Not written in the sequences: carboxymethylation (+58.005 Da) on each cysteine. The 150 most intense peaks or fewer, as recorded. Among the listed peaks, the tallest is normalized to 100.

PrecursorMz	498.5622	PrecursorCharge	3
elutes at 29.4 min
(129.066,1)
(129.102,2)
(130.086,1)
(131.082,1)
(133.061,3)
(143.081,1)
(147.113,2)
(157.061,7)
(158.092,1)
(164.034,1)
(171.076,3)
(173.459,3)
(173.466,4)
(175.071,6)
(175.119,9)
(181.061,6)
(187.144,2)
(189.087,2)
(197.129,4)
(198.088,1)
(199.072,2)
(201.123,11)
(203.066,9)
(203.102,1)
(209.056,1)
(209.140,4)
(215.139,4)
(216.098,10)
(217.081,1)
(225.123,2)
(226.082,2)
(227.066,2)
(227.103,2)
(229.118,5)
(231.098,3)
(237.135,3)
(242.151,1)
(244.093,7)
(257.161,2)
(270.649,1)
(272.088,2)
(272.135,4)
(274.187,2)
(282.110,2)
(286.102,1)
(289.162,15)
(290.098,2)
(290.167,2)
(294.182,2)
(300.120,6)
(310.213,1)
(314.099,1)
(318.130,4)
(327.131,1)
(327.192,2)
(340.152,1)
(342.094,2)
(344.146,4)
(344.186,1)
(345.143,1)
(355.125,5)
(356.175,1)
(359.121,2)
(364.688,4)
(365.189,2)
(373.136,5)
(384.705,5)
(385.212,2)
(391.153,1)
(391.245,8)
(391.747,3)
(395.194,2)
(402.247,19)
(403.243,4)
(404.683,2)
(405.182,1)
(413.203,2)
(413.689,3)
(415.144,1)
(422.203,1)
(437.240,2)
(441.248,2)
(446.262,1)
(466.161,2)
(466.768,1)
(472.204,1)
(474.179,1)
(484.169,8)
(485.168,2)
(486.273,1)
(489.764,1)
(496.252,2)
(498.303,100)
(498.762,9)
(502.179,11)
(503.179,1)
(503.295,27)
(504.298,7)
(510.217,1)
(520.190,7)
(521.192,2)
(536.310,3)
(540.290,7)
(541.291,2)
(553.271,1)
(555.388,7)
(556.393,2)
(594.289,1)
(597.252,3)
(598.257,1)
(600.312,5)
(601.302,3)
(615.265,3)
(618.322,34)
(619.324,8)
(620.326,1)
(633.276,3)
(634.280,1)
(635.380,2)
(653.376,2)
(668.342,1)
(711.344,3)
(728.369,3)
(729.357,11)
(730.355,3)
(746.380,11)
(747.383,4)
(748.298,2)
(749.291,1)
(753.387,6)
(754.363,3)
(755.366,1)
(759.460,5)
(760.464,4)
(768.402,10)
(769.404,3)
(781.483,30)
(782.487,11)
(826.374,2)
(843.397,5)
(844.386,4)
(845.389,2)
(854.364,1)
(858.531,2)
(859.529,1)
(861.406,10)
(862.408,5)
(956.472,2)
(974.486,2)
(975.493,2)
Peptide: SDSTEIDQDTINR
Certainty: very high, 99%
Molecular formula: C58H96N18O28 | Explained intensity: 47% | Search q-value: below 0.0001 | Observed mass: 1492.665 Da | Order not shown by the fragments: S1-D2, T4-E5
Fragment matches:
* 158.092 = y1-NH3
* 171.076 = int. ST-H2O
* 175.071 = a2
* 175.119 = y1
* 187.144 = int. TI-CO
* 189.087 = int. ST
* 197.129 = int. TI-H2O
* 199.072 = int. DT-H2O
* 201.123 = int. ID-CO
* 203.066 = b2
* 203.102 = int. TE-CO
* 215.139 = int. TI
* 216.098 = int. DQ-CO
* 217.081 = int. DT
* 229.118 = int. ID
* 231.098 = int. TE
* 244.093 = int. DQ
* 272.088 = b3-H2O
* 272.135 = y2-NH3
* 289.162 = y2
* 290.098 = b3
* 290.167 = y2 13C
* 300.120 = int. STE-H2O
* 318.130 = int. STE
* 327.131 = int. QDT-H2O
* 345.143 = int. QDT
* 359.121 = int. DQD
* 364.688 = y6-H2O++
* 365.189 = y6-H2O++ 13C
* 373.136 = b4-H2O
* 402.247 = y3
* 422.203 = y7-H2O++
* 472.204 = int. IDQD
* 502.179 = b5-H2O
* 503.179 = b5-H2O 13C
* 503.295 = y4
* 504.298 = y4 13C
* 520.190 = b5
* 521.192 = b5 13C
* 600.312 = y5-H2O
* 615.265 = b6-H2O
* 618.322 = y5
* 619.324 = y5 13C
* 620.326 = y5 13C2
* 633.276 = b6
* 634.280 = b6 13C
* 728.369 = y6-H2O
* 729.357 = y6-NH3
* 730.355 = y6-NH3 13C
* 746.380 = y6
* 747.383 = y6 13C
* 748.298 = b7
* 843.397 = y7-H2O
* 844.386 = y7-NH3
* 845.389 = y7-NH3 13C
* 861.406 = y7
* 862.408 = y7 13C
* 956.472 = y8-H2O
* 974.486 = y8
* 975.493 = y8 13C

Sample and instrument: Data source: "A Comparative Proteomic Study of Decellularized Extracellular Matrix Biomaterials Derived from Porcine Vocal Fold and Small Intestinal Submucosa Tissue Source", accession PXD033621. Organism(s): Sus scrofa. Recorded for this sample: material: vocal fold; treatment: decellularized. Digestion of the proteins employed trypsin. MS instrument: Orbitrap Fusion.